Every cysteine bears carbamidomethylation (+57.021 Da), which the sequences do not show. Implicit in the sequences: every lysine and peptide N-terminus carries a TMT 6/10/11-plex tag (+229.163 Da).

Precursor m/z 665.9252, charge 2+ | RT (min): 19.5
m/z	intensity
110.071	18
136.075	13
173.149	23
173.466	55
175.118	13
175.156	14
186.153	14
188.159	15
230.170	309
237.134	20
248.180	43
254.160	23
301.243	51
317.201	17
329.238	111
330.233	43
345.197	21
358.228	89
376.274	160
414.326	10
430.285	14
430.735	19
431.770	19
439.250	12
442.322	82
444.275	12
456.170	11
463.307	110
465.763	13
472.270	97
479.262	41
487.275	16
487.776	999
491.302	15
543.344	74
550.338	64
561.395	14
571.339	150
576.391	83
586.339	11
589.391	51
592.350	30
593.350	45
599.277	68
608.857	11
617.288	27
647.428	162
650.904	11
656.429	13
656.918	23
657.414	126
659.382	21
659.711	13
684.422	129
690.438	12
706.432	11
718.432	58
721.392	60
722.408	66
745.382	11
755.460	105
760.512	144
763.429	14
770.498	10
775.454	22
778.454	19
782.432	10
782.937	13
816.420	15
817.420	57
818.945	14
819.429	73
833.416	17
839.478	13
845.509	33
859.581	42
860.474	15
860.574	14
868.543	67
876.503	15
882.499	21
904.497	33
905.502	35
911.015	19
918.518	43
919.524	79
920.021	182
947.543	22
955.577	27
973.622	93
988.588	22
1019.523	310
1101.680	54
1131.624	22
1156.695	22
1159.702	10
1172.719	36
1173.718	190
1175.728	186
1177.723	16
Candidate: QNVIALSK [very strong, 99%]
Formula: C54[13C]8H109N13[15N]2O16 | Calculated mass: 1329.8386 Da | Precursor error: -2.1 ppm | Matched intensity: 34% | Protein: Importin N-terminal domain-containing protein (CTHT_0036850, G0S7M4) | Taxon: Chaetomium thermophilum | Precursor neutral mass: 1329.836 Da
Annotated peaks: y1 = 376.274 | y2 = 463.307 | y3 = 576.391 | y4 = 647.428 | y5 = 760.512 | y6 = 859.581 | y7 = 973.622 | b1 = 358.228 | b2 = 472.270 | b3 = 571.339 | b4 = 684.422 | b5 = 755.460 | b6 = 868.543 | b7 = 955.577 | a1 = 330.233 | a2 = 444.275 | a3 = 543.344 | a4 = 656.429 | prec-H2O^2+ = 656.918 | prec-NH3^2+ = 657.414 | intact tag = 230.170
Probably co-isolated: VIFEGEDPRETDK (3+, m/z 665.02): b2 = 442.322 | y2 = 491.302 | b3 = 589.391 | y3 = 592.350 | b4 = 718.432 | y4 = 721.392 | b5 = 775.454 | b6 = 904.497 | b7 = 1019.523

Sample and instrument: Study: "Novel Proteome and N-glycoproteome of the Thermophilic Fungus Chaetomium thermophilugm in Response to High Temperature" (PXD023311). Derived from Thermochaetoides thermophila. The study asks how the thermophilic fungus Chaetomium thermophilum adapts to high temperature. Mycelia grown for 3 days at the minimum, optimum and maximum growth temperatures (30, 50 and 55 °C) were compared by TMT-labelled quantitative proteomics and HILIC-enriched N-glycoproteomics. Experimental condition: strain: CGMCC 3.17990; material: mycelium; medium: CCM medium; time: 3 days growth; temperature: 30, 50 and 55 °C mixed in one TMT set; fraction: 4. Cleavage enzyme: trypsin. Instrument = Q Exactive Plus; fragmentation = HCD.